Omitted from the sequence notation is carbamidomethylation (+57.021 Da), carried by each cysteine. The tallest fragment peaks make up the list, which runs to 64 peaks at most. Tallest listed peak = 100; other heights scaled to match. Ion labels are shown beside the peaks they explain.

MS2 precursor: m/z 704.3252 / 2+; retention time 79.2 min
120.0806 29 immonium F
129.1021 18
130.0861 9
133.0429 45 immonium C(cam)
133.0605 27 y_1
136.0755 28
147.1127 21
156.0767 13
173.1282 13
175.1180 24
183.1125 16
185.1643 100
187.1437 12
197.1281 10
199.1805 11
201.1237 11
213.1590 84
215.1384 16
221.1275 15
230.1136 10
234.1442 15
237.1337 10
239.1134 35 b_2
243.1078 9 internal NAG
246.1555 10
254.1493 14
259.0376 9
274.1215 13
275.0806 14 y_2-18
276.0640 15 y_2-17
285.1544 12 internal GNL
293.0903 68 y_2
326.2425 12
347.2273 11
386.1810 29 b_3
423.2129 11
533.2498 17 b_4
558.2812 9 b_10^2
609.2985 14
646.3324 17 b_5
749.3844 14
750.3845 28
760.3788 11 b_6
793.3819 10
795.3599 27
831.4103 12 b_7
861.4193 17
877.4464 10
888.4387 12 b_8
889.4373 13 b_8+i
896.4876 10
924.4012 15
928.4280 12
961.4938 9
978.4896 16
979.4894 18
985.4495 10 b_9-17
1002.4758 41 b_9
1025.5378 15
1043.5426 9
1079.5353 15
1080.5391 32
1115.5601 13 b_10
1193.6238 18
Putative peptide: THFFLNAGNLCN [99%]
Mods: only the fixed ones; Calculated monoisotopic mass: 1406.6401 Da; Species: Homo sapiens; Residues whose order the peaks leave open: T1-H2

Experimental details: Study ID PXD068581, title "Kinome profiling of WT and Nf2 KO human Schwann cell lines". Derived from Homo sapiens. Sample details: strain: hTERT ipn02.3 2lambda Schwann cell line; material: cultured Schwann cells; genotype: NF2 knockout; clone: NF2 knockout clone 3; medium: DMEM with 10% fetal bovine serum; extract: multiplexed kinase inhibitor bead (MIB) enrichment. For digestion, trypsin was used. The mass spectrometer used was Q Exactive HF, with HCD as the fragmentation method.